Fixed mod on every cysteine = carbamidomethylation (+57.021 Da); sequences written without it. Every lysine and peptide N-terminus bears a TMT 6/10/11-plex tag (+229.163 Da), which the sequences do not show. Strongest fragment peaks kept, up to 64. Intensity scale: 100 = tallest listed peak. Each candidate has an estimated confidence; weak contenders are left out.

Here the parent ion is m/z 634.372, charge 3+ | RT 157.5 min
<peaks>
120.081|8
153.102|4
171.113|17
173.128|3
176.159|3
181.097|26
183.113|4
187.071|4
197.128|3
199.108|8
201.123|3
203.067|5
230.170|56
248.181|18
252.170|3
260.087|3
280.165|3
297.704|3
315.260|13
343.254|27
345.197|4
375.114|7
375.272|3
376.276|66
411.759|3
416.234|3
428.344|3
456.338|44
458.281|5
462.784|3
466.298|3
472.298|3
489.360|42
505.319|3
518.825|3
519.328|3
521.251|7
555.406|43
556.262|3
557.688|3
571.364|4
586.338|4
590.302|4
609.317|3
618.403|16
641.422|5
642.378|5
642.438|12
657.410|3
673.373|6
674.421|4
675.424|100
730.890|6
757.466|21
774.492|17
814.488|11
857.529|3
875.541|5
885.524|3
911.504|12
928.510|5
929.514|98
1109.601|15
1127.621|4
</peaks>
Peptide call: ILVSDGDPTVGELK (firm, 99%)
Modified residues: only the fixed ones | Formula: C79[13C]8H147N17[15N]2O27 | Explained intensity: 83% | Backbone bonds with an ion: 13 of 13 | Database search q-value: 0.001 | Organism: Homo sapiens | Precursor neutral mass: 1900.094 Da | Order not fixed by the main ion series: none
Matched peaks: 376.28: y_1, 489.36: y_2, 618.40: y_3, 675.42: y_4, 774.49: y_5, 875.54: y_6, 343.25: b_1, 456.34: b_2, 555.41: b_3, 642.44: b_4, 757.47: b_5, 814.49: b_6, 929.51: b_7, 1127.62: b_9, 657.41: y_4-18, 857.53: y_6-18, 911.50: b_7-18, 1109.60: b_9-18, 315.26: a_1, 428.34: a_2, 171.11: internal PT-28, 173.13: internal TV-28, 181.10: internal PT-18, 183.11: internal TV-18, 187.07: internal GE, 199.11: internal PT, 201.12: internal TV, 203.07: internal SD, 260.09: internal SDG, 375.11: internal SDGD, 230.17: intact tag

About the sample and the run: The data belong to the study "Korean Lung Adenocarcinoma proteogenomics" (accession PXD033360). The biological material was derived from Homo sapiens. Conditions of this sample: material: lung tissue; clinical group: never-smoker lung adenocarcinoma without EGFR or ALK alteration; extract: tryptic peptides, high-pH reversed-phase fraction, global proteome; fraction: 18. Protease: trypsin. Fragmentation was carried out by HCD, with Q Exactive as the instrument.